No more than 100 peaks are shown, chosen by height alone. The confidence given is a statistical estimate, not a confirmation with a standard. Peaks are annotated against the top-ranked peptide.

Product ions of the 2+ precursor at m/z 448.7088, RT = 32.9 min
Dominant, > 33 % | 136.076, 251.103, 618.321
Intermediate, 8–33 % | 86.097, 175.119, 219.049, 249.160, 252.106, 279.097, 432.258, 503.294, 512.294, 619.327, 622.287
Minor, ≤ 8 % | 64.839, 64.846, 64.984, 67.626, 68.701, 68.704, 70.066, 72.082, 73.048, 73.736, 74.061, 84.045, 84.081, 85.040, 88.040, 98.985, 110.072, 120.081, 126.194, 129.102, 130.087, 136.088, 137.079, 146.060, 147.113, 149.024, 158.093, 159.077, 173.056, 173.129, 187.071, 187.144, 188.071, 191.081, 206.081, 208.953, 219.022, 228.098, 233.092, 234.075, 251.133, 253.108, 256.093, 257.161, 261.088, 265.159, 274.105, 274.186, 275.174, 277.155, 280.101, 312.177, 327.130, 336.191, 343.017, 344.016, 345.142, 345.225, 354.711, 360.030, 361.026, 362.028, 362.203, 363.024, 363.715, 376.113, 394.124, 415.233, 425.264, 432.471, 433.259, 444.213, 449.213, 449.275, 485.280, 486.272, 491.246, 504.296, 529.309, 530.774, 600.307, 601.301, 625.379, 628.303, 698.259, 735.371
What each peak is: y1 = 175.119, y2 = 274.186, y3 = 345.225, y4 = 432.258, y5 = 503.294, y6 = 618.321, b2 = 279.097, b3 = 394.124, y1-NH3 = 158.093, y2-NH3 = 257.161, y4-NH3 = 415.233, y5-H2O = 485.280, y5-NH3 = 486.272, y6-H2O = 600.307, y6-NH3 = 601.301, b2-H2O = 261.088, b3-H2O = 376.113, a1 = 88.040, a2 = 251.103, internal AS = 159.077, internal DA = 187.071, internal DAS-H2O = 256.093, internal DAS = 274.105, internal DASA = 345.142, V immonium = 72.082, Y immonium = 136.076, Y immonium iso1 = 137.079, a2 iso1 = 252.106, a2 iso2 = 253.108, b2 iso1 = 280.101, y4 iso1 = 433.259, y5 iso1 = 504.296, y6 iso1 = 619.327
ID: DYDASAVR
Estimated probability: 99%
Competing matches: nothing close
Modified residues: none
Formula: C37H57N11O15
Monoisotopic mass: 895.4036 Da
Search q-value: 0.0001
Measured neutral mass: 895.403 Da
Stretches of unproven order: D1-Y2

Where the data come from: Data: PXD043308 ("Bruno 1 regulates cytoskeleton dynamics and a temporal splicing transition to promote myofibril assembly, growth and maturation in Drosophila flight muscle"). Sample source (organism): Drosophila melanogaster. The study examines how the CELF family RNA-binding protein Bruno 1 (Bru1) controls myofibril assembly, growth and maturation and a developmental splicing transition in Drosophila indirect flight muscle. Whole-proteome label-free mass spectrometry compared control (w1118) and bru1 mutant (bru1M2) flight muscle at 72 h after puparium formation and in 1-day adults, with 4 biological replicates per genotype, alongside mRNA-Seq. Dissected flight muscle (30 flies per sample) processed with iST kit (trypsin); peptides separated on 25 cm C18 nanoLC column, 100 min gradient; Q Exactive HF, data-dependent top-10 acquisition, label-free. Experimental condition: material: flight muscle. The digesting enzyme was trypsin. Run on Q Exactive HF, fragmented with HCD.